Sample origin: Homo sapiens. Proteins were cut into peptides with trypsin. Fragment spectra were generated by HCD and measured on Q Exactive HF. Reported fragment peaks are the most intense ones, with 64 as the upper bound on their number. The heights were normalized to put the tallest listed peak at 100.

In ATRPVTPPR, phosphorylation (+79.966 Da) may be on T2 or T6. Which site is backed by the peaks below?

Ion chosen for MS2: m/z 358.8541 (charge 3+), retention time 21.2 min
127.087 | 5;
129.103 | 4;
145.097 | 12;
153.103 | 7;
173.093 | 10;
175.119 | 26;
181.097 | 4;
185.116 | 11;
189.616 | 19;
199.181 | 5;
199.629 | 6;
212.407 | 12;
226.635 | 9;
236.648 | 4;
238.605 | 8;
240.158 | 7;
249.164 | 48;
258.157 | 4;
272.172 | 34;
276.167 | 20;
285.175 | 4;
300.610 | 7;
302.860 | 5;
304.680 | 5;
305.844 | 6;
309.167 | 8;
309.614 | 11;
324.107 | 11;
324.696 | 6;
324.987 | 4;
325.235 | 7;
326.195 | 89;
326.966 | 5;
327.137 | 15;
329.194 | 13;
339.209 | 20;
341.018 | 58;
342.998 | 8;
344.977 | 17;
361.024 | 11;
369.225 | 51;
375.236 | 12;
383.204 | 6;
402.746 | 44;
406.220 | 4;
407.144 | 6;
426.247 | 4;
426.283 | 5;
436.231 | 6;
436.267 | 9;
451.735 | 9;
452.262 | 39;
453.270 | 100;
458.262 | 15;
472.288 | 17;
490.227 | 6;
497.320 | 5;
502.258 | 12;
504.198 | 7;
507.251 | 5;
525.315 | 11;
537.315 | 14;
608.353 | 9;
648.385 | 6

Localization to T6 is in line with b2+ at 173.093, b3+ at 329.194 and b5+ at 525.315; localization to T2 is not. The location is T6: ATRPVT(+79.97)PPR.

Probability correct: 99%
Matched peaks:
453.27	y8-H3PO4++
326.20	prec-H3PO4+++
369.23	y3+
402.75	y7-H3PO4++
452.26	y4-H3PO4+
272.17	y2+
175.12	y1+
276.17	y5-H3PO4++
329.19	b3+
145.10	a2+
502.26	y8++
185.12	y3++
525.32	b5+
173.09	b2+
451.74	y7++
226.64	y4-H3PO4++
608.35	b6-H3PO4+
324.70	y6-H3PO4++
648.39	y6-H3PO4+
304.68	b6-H3PO4++
497.32	a5+
258.16	int TR
426.25	b4+